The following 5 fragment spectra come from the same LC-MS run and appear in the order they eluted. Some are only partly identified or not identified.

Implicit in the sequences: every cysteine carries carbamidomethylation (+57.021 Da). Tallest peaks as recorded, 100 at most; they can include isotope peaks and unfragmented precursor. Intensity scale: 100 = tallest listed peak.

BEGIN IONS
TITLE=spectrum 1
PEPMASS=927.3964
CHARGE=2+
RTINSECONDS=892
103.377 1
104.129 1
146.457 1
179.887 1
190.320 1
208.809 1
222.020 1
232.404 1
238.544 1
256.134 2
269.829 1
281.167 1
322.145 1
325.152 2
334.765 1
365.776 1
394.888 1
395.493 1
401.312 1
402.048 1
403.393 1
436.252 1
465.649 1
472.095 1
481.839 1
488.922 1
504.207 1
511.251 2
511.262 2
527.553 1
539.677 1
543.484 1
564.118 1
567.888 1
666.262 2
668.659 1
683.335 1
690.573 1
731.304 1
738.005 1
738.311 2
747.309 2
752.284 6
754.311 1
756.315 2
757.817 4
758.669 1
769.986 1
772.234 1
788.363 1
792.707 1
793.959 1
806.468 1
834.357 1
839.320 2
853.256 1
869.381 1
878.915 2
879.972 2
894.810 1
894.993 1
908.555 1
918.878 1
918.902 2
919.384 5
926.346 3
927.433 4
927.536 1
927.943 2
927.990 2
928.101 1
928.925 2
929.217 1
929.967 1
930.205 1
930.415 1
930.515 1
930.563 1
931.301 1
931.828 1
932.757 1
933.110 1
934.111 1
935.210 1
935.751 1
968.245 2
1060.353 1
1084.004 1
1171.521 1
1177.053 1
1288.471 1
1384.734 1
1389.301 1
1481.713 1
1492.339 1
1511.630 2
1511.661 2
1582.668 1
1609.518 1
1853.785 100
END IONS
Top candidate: SPSAPAATSSASSSTSSY[Phospho]K (0.25) or SPSAPAATSSASSSTS[Phospho]SYK (0.10) or SPSAPAATSSASSS[Phospho]TSSYK (0.10) or SPSAPAATSSASSSTSS[Phospho]YK (0.10)
Peak identities (top candidate): 752.28 y_6 | 839.32 y_7 | 1511.63 y_15 | 756.32 y_15 2+ | 1582.67 y_16 | 511.25 b_6 | 683.34 b_8 | 747.31 y_15-H2O 2+ | 325.15 b_4-H2O | 1171.52 b_14-H2O | 918.88 parent-NH3 2+ | 1853.79 parent

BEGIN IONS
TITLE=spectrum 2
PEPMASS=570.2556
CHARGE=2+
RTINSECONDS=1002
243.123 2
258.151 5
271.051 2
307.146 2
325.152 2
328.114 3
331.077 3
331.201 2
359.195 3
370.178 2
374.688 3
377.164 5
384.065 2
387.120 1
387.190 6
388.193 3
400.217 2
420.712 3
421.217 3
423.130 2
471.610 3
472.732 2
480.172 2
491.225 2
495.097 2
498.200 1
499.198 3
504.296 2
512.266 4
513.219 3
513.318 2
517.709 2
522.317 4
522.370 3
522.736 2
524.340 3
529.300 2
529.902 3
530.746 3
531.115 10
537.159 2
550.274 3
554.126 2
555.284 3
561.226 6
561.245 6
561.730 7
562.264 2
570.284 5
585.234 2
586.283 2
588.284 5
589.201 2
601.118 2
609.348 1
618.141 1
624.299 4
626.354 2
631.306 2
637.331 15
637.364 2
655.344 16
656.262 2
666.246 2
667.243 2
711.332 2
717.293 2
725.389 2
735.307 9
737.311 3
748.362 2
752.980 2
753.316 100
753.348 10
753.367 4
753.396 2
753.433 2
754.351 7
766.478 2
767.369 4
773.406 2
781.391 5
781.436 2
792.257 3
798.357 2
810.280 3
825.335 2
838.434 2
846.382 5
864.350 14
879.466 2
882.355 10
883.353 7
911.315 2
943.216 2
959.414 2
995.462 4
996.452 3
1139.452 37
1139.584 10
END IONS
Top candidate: SGLEPASS[Phospho]PSK (0.95)
Bond coverage: 7 of 10
Protein: Nuclear receptor corepressor 2 (NCOR2, Q9Y618)
Residues whose order the peaks leave open: S1-G2, P9-K11
Peak identities: 331.20 y_3 | 498.20 y_4 | 585.23 y_5 | 656.26 y_6 | 753.32 y_7 | 377.16 y_7 2+ | 882.36 y_8 | 995.46 y_9 | 258.15 b_3 | 387.19 b_4 | 555.28 b_6 | 400.22 y_4-H3PO4 | 655.34 y_7-H3PO4 | 735.31 y_7-H2O | 864.35 y_8-H2O | 624.30 b_7-H2O | 711.33 b_8-H3PO4 | 359.20 a_4 | 561.25 parent-H2O 2+ | 561.73 parent-NH3 2+ | 423.13 internal PASS[Phospho] | 388.19 b_4 M+1 | 883.35 y_8 M+1

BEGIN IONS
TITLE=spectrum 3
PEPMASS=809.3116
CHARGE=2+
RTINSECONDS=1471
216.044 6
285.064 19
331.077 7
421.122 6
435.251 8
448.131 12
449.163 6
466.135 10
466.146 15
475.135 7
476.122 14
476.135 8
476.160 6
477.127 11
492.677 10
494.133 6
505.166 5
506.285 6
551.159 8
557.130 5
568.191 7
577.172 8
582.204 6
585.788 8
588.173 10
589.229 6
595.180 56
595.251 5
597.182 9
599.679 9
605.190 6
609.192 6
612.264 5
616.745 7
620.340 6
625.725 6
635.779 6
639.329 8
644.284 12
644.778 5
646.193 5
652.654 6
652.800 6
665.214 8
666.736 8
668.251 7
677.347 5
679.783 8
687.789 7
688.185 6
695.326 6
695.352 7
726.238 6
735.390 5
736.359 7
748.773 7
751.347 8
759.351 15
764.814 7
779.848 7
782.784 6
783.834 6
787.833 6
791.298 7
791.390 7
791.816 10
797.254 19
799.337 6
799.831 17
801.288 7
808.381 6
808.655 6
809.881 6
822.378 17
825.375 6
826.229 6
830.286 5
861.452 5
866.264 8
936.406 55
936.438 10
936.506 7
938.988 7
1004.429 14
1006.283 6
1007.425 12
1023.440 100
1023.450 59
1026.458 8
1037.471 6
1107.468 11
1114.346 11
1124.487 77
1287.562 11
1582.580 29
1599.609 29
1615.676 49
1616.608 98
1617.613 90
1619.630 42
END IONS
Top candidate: Y[Phospho]SYTSNSDDNMLK (0.98)
Bond coverage: 6 of 12
Protein: BTB/POZ domain-containing adapter for CUL3-mediated RhoA degradation protein 3 (KCTD10, Q9H3F6)
Residues whose order the peaks leave open: S7-K13
Peak identities: 822.38 y_7 | 936.41 y_8 | 1023.44 y_9 | 1124.49 y_10 | 1287.56 y_11 | 644.28 y_11 2+ | 687.79 y_12 2+ | 494.13 b_3 | 595.18 b_4 | 1107.47 y_10-NH3 | 635.78 y_11-NH3 2+ | 476.12 b_3-H2O | 577.17 b_4-H2O | 866.26 b_7-NH3 | 216.04 a_1 | 466.14 a_3 | 1617.61 parent

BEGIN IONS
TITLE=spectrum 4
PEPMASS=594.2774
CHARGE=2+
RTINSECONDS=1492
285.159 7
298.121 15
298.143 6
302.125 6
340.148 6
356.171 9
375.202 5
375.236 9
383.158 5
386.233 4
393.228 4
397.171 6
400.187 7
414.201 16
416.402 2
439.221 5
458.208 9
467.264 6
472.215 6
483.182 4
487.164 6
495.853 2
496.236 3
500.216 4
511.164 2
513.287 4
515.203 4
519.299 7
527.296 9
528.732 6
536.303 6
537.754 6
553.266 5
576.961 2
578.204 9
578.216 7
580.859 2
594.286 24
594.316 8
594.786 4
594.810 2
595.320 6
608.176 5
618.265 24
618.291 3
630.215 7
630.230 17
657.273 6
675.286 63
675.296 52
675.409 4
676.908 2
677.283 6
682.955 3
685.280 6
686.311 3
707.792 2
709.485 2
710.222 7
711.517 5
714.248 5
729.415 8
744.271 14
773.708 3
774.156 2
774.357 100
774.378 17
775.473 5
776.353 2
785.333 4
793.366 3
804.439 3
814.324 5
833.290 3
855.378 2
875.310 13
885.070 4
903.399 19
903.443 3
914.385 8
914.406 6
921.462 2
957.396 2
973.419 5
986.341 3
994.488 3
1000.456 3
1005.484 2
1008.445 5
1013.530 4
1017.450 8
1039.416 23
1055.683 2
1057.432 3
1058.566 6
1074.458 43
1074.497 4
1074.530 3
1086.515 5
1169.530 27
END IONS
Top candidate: LGNEVGY[Phospho]SIR (0.99)
Bond coverage: 7 of 9
Protein: Pre-mRNA-splicing factor ATP-dependent RNA helicase DHX16 (DHX16, O60231)
Residues whose order the peaks leave open: S8-R10
Peak identities: 375.24 y_3 | 618.27 y_4 | 675.29 y_5 | 774.36 y_6 | 903.40 y_7 | 1017.45 y_8 | 1074.46 y_9 | 285.16 b_3 | 414.20 b_4 | 657.27 y_5-H2O | 500.22 y_8-H2O 2+ | 1057.43 y_9-NH3 | 528.73 y_9-H2O 2+ | 397.17 b_4-NH3 | 496.24 b_5-NH3 | 553.27 b_6-NH3 | 487.16 internal VGY[Phospho]S

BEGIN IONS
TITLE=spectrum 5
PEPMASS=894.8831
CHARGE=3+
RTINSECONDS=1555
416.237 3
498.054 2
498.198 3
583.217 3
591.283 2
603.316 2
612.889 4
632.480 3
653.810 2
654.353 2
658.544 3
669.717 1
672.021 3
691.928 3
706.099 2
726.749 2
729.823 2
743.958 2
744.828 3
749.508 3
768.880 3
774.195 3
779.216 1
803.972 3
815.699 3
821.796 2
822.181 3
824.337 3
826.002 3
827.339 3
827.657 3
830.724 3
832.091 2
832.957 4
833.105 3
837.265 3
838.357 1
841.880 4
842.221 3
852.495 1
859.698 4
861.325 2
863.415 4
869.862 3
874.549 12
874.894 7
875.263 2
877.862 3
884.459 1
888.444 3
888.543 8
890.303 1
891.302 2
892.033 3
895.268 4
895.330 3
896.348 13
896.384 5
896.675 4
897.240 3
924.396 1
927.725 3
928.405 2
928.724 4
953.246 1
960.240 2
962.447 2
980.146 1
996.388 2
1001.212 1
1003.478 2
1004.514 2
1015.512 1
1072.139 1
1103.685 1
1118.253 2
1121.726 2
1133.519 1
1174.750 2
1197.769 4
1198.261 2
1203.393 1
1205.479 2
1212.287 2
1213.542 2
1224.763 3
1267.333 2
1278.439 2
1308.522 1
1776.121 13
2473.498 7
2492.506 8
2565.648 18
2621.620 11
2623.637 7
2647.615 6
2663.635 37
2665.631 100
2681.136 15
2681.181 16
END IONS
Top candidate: NIAKLGKVSLISTGLTTLILGIVMAR (0.60)
Peak identities: 1072.14 y_21 2+ | 1224.76 b_12 | 612.89 b_12 2+ | 691.93 b_14 2+

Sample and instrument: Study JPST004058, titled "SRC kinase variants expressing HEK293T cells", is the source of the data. The sample is from Homo sapiens. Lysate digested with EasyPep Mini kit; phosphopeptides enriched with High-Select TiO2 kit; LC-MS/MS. Peptides were generated by digestion with trypsin.